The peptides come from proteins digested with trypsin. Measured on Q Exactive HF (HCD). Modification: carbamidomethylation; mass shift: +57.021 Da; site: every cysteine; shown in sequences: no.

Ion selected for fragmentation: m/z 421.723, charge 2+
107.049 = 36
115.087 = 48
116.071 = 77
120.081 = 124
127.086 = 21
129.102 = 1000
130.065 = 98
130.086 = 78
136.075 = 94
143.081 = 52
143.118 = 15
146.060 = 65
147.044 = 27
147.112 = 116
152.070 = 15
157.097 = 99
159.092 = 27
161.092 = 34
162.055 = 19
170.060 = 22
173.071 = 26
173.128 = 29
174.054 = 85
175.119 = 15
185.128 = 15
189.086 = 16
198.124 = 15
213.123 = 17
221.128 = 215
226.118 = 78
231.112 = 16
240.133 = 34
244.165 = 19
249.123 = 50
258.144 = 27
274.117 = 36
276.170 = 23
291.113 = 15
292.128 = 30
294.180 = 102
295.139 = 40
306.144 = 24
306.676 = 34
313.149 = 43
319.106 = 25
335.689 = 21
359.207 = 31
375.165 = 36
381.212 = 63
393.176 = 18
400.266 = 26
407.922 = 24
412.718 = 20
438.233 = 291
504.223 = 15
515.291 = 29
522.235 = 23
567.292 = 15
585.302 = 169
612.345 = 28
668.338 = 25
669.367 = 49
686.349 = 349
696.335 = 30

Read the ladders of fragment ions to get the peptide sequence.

The precursor sits at m/z 421.723 with charge 2+, so the neutral mass is 841.431 Da.

y ions in order from the C-terminus, measured from water plus a proton (19.018):
y1 147.112: +128.094 = K
y2 294.180: +147.068 = F
y3 381.212: +87.032 = S
y4 438.233: +57.021 = G
y5 585.302: +147.069 = F
y6 686.349: +101.047 = T
Delta (MH+ - last y): 156.09 = maybe R, or G + V; order not shown

Stepping through the b ions from the N-terminus, beginning from a proton (1.007):
b(n) 157.097: +156.090 = maybe R, or G + V; order not shown
b(n) 258.144: +101.047 = T
b(n) 696.335: +438.191 = residues left unassigned
From the last b ion to the whole peptide (MH+ - H2O): 128.09 = K

Result: [156.090]TFGSFK, incomplete where a mass is shown.

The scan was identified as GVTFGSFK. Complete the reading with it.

GV weighs 156.090, for the gap of 156.090.
The whole peptide comes to 841.433 Da, against 841.431 measured.

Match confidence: secure
Fragment assignments: 120.081 -> immonium F | 129.102 -> a2 | 130.086 -> y1-17 | 147.112 -> y1 | 157.097 -> b2 | 221.128 -> int(TF-28) | 231.112 -> int(TF-18) | 240.133 -> b3-18 | 249.123 -> int(TF) | 258.144 -> b3 | 274.117 -> int(FGS-18) | 276.170 -> y2-18 | 292.128 -> int(FGS) | 294.180 -> y2 | 306.144 -> int(TFG) | 381.212 -> y3 | 393.176 -> int(TFGS) | 412.718 -> parent-18(2+) | 438.233 -> y4 | 567.292 -> y5-18 | 585.302 -> y5 | 668.338 -> y6-18 | 686.349 -> y6 | 696.335 -> b7